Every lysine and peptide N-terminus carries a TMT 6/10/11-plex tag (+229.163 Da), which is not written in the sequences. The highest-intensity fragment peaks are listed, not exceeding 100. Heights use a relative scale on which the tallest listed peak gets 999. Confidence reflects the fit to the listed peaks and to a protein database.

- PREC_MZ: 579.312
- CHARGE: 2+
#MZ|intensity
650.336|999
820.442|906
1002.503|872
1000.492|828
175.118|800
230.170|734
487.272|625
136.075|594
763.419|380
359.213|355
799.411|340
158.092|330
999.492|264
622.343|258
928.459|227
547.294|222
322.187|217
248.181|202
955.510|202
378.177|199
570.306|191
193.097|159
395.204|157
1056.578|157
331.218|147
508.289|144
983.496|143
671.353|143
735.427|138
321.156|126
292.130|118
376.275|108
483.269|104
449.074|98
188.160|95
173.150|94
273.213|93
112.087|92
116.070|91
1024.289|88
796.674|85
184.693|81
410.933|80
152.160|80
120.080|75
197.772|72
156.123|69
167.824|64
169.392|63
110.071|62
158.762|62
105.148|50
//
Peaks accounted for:
mz,ion
112.087,imm(R-NH3)
136.075,imm(Y)
158.092,y(1)-NH3+
175.118,y(1)+
230.170,intact tag
292.130,int(QY)
321.156,y(2)-NH3+
331.218,a(1)+
359.213,b(1)+
378.177,y(3)-NH3+
395.204,y(3)+
487.272,b(2)+
508.289,y(4)+
570.306,p-H2O++
622.343,a(3)+
650.336,b(3)+
671.353,y(5)+
735.427,a(4)+
763.419,b(4)+
799.411,y(6)+
820.442,b(5)+
955.510,a(6)+
983.496,b(6)+
ID: EQYLGYR
P(correct): 99%
Modifications: only the fixed ones; Explained intensity: 63%; Backbone bonds with an ion: 6 of 6; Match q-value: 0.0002; Source protein: Nucleoporin 58 (NUP58, A0A8P0N9J9); Position in protein: 415-421; Neutral mass: 1156.609 Da; Order taken from the database: none

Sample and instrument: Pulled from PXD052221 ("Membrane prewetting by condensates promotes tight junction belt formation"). The sample is from Canis lupus familiaris. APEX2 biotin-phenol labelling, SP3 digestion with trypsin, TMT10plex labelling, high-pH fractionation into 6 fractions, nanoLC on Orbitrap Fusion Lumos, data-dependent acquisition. Conditions of this sample: strain: MDCK-II. Peptides were produced with trypsin as the protease. Acquired on Orbitrap Fusion Lumos.